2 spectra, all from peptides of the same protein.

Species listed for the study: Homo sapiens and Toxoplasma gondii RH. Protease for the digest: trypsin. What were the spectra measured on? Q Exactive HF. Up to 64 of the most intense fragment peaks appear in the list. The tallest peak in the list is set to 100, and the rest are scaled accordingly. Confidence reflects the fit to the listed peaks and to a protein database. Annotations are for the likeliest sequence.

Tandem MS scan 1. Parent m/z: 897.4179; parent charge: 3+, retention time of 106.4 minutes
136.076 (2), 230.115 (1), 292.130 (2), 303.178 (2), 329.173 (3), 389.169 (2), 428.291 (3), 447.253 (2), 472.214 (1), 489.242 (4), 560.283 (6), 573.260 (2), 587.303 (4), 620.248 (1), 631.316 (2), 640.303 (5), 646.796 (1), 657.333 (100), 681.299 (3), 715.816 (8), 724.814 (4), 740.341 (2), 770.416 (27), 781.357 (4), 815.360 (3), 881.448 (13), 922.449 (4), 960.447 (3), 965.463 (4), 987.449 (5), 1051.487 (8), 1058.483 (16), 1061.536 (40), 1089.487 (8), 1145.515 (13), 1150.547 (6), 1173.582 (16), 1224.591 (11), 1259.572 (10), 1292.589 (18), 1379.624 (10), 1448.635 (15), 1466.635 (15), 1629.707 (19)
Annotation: 303.178 (y3 +GAR), 489.242 (y5 +GE), 560.283 (y6 +A), 657.333 (y7 +P), 329.173 (y7(2+)), 770.416 (y8 +I), 1061.536 (y10 +YQ), 1224.591 (y11 +Y), 1259.572 (y23(2+)), 230.115 (b3 +TAG), 573.260 (b6 +VDE), 987.449 (b9 +ERE), 1058.483 (b10 +A), 1145.515 (b11 +S), 1292.589 (b12 +F), 646.796 (b12(2+)), 1379.624 (b13 +S), 1466.635 (b14 +S), 1629.707 (b15 +Y), 815.360 (b15(2+)), 472.214 (y5-NH3), 640.303 (y7-NH3), 881.448 (y9-NH3), 681.299 (b13-H2O(2+)), 1448.635 (b14-H2O), 724.814 (b14-H2O(2+)), 292.130 (internal YQ), 136.076 (immonium Y)
Assignment: TAGVDEEREASFSSYYQIPAGEGAR
Conf.: 99%

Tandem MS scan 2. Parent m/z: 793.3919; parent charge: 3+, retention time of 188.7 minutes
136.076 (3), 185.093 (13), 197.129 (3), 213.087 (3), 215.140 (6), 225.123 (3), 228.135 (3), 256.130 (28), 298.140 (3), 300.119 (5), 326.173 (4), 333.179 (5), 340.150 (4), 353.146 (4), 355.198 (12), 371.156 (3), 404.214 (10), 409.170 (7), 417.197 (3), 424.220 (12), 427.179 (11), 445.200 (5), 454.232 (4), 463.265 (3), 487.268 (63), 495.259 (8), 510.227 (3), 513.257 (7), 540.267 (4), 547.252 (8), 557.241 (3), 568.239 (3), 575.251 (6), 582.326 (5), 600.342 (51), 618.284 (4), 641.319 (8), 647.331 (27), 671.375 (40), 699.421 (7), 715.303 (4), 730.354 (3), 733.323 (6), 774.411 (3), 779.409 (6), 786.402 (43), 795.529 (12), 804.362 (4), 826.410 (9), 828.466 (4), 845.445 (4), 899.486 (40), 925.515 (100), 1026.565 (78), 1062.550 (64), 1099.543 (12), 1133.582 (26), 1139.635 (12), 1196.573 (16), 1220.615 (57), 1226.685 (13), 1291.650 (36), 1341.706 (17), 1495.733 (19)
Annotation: 333.179 (y3 +GEK), 404.214 (y4 +A), 600.342 (y6 +PV), 671.375 (y7 +A), 786.402 (y8 +D), 899.486 (y9 +L), 1062.550 (y10 +Y), 1133.582 (y11 +A), 1220.615 (y12 +S), 1291.650 (y13 +A), 1495.733 (y15 +GF), 185.093 (b2 +(+42.01)-AA), 256.130 (b3 +A), 355.198 (b4 +V), 582.326 (y6-H2O), 424.220 (b5-H2O), 495.259 (b6-H2O), 228.135 (a3), 197.129 (internal PV), 213.087 (internal PD), 300.119 (internal PDS), 371.156 (internal SAPD), 454.232 (internal PVAGE), 575.251 (internal PDSAGF), 136.076 (immonium Y)
Assignment: (+42.01)-AAAVSAPDSAGFASAYLDAPVAGEK
Conf.: 99%

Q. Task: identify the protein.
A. Putative transmembrane protein (BN1205_053110, V4ZCD6, Toxoplasma gondii).

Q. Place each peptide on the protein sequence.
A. AAAVSAPDSAGFASAYLDAPVAGEK (2-26), TAGVDEEREASFSSYYQIPAGEGAR (512-536).

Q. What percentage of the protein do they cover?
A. 50 of 628 residues covered (8%).